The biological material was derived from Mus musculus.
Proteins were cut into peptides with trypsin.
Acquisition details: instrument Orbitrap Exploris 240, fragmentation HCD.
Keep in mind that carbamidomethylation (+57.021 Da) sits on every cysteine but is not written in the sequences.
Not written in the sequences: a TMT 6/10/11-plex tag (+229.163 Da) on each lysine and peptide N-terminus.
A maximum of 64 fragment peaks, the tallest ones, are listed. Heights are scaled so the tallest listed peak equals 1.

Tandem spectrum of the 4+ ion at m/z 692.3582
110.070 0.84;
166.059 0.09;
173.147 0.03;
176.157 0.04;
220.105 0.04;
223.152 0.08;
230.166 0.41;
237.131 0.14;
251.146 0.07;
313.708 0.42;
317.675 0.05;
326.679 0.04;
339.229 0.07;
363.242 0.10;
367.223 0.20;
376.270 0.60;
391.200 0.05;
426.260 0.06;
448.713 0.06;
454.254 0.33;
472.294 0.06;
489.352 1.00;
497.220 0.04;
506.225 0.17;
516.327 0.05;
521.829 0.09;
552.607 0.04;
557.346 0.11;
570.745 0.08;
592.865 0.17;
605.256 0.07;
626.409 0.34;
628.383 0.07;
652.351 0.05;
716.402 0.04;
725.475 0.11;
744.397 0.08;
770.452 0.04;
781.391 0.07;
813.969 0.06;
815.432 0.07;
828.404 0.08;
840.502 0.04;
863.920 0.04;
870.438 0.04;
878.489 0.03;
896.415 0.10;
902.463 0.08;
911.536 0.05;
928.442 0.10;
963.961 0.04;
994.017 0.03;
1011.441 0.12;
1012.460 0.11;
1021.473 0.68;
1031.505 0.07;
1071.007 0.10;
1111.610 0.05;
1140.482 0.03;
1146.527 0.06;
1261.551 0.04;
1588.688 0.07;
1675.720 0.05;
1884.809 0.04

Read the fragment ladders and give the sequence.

The precursor has m/z 692.3582 and charge 4+, which gives a neutral mass of 2765.404 Da.

y ladder (C-terminus first), start = water + proton (19.018):
y1 376.270: +357.252 = K(+229.16)
y2 489.352: +113.082 = L/I
y3 626.409: +137.057 = H
y4 725.475: +99.066 = V
y5 840.502: +115.027 = D
y6 911.536: +71.034 = A
y8 1111.610: +200.074 = a gap that may be A + E (this step gives no order)
Remainder from the last y ion to MH+: 1654.80 = an open gap

In the b series, reading runs from the N-terminus and begins at a proton (1.007):
b1 367.223: +366.216 = H with the terminal +229.16
b2 454.254: +87.031 = S
b4 652.351: +198.097 = a gap that may be P + T (this step gives no order)
b5 781.391: +129.040 = E
b6 896.415: +115.024 = D
b7 1011.441: +115.026 = D
b8 1140.482: +129.041 = E

From b 1140.482, y 1111.610 and the neutral mass: 515.33 = an open gap

Reading, N- to C-terminus: HS(198.097 Da)EDDE(515.33 Da)(200.074 Da)ADVHLK (unresolved stretches are given as masses). L is written for L/I.

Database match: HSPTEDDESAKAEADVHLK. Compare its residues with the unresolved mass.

198.097 Da is PT, whose residues add up to 198.100.
515.33 Da is SAK(tmt), whose residues add up to 515.327.
200.074 Da is AE, whose residues add up to 200.080.
Calculated mass 2765.444 Da; observed 2765.404 Da.

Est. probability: 99%
What each peak is:
imm H: 110.070
int. HL-CO: 223.152
cleaved tag: 230.166
int. VH: 237.131
int. HL: 251.146
y3^2+: 313.708
b4-H2O^2+: 317.675
b4^2+: 326.679
a1: 339.229
y4^2+: 363.242
b1: 367.223
y1: 376.270
b5^2+: 391.200
a2: 426.260
b6^2+: 448.713
b2: 454.254
y2: 489.352
b7-H2O^2+: 497.220
b7^2+: 506.225
int. SAK: 516.327
b11^3+: 552.607
b8^2+: 570.745
b9-H2O^2+: 605.256
y3: 626.409
b4: 652.351
y4: 725.475
y10^2+: 770.452
b5: 781.391
y11^2+: 813.969
b11^2+: 828.404
y5: 840.502
b12^2+: 863.920
y12^2+: 878.489
b6: 896.415
y6: 911.536
b13^2+: 928.442
b14^2+: 963.961
b7: 1011.441
b15-H2O^2+: 1012.460
b15^2+: 1021.473
b16^2+: 1071.007
y8: 1111.610
b8: 1140.482